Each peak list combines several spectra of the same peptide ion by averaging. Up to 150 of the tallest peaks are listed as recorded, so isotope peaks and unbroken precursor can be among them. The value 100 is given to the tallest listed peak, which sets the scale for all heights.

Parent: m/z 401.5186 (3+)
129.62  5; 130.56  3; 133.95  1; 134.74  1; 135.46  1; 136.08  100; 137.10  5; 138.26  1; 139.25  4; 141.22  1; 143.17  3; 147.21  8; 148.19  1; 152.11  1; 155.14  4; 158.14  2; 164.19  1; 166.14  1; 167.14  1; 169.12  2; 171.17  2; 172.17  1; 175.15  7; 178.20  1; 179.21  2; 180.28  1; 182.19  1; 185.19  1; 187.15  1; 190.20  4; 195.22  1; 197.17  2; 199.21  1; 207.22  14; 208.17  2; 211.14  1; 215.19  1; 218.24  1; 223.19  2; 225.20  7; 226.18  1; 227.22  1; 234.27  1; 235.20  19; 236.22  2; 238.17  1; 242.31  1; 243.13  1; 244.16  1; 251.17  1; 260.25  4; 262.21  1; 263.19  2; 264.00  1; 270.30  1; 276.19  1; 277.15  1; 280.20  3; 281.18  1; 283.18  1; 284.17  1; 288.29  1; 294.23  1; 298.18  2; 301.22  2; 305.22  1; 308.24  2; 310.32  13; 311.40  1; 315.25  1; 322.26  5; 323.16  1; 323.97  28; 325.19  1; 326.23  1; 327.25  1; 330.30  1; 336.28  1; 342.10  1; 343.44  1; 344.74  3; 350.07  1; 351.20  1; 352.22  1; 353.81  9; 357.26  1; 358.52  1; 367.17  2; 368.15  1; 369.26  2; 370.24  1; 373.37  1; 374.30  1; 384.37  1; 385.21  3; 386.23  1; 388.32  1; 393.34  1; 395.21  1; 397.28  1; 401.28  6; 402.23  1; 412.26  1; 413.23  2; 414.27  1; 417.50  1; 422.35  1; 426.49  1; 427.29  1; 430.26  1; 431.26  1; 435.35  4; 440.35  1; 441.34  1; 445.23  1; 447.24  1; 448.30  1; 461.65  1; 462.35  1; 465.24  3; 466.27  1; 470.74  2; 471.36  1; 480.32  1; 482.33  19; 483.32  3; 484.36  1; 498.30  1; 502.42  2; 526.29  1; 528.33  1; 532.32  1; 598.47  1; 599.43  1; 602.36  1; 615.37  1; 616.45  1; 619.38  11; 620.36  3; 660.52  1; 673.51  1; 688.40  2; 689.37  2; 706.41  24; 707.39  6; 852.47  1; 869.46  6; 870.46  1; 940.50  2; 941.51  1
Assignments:
- imm Y, 136.08
- y5, 706.41
- y3, 482.33
- a2, 235.20
- y4(3+), 207.22
- y4(2+), 310.32
- y4, 619.38
- y5(2+), 353.81
- y1, 175.15
- y5 isotope, 707.39
- y6, 869.46
- y2, 322.26
- y6(2+), 435.35
- y3-17, 465.24
- y5-18(2+), 344.74
- y4 isotope, 620.36
- y3 isotope, 483.32
- y5-18, 688.40
- y7(2+), 470.74
- y6 isotope, 870.46
- y3-17 isotope, 466.27
Hits:
1. YVAYSHC(cam)FR (0.99)
Bonds covered: 7 of 8
Order taken from the database: Y1-V2

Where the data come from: Biological source: Zea mays. MS2 fragmentation method: HCD. Fragments were measured at unit resolution, so match them within 0.5 m/z.